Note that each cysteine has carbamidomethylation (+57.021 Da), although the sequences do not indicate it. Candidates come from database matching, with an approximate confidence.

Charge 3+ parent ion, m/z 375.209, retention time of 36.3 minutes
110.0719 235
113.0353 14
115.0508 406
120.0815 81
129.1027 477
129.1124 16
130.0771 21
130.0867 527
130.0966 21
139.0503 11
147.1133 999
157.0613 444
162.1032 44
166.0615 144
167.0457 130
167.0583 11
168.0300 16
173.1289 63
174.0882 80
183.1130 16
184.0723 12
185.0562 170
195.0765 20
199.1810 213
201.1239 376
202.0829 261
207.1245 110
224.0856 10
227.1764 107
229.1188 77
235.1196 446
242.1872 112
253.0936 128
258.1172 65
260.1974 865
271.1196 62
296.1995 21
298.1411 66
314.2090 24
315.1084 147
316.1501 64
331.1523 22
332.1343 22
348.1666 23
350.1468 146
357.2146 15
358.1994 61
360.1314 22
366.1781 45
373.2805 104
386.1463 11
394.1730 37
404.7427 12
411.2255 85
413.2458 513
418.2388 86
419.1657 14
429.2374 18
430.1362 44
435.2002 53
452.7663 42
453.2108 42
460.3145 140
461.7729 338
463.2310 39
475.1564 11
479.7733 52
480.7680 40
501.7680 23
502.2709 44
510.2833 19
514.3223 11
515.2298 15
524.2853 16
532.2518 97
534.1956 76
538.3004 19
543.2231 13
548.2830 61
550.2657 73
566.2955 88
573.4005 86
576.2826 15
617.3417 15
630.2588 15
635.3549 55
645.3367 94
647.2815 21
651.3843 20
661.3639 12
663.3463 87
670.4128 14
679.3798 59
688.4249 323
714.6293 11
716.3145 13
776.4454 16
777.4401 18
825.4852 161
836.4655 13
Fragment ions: [(147.1133, "y1 +K"), (260.1974, "y2 +L"), (373.2805, "y3 +L"), (460.3145, "y4 +S"), (573.4005, "y5 +L"), (688.4249, "y6 +D"), (825.4852, "y7 +H"), (413.2458, "y7++"), (461.7729, "y8++ +P"), (202.0829, "b2 +SN"), (129.1027, "y1-H2O"), (130.0867, "y1-NH3"), (242.1872, "y2-H2O"), (670.4128, "y6-H2O"), (452.7663, "y8-H2O++"), (510.2833, "y9-NH3++"), (184.0723, "b2-H2O"), (185.0562, "b2-NH3"), (419.1657, "b4-NH3"), (534.1956, "b5-NH3"), (647.2815, "b6-NH3"), (174.0882, "a2"), (173.1289, "internal-LS-CO"), (183.1130, "internal-LS-H2O"), (199.1810, "internal-LL-CO"), (201.1239, "internal-LS"), (207.1245, "internal-PH-CO"), (227.1764, "internal-LL"), (229.1188, "internal-DL"), (235.1196, "internal-PH"), (253.0936, "internal-HD"), (296.1995, "internal-LSL-H2O"), (298.1411, "internal-DLS-H2O"), (314.2090, "internal-LSL"), (316.1501, "internal-DLS"), (350.1468, "internal-PHD"), (366.1781, "internal-HDL"), (429.2374, "internal-DLSL"), (453.2108, "internal-HDLS"), (463.2310, "internal-PHDL"), (550.2657, "internal-PHDLS"), (663.3463, "internal-PHDLSL"), (110.0719, "imm(H)")]
Rank 1: SNPHDLSLLK
How sure: firm
Calculated mass: 1122.6033 Da; Organism: Homo sapiens; Order not fixed by the main ion series: S1-N2

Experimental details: organism=Homo sapiens. Fragmentation used: HCD.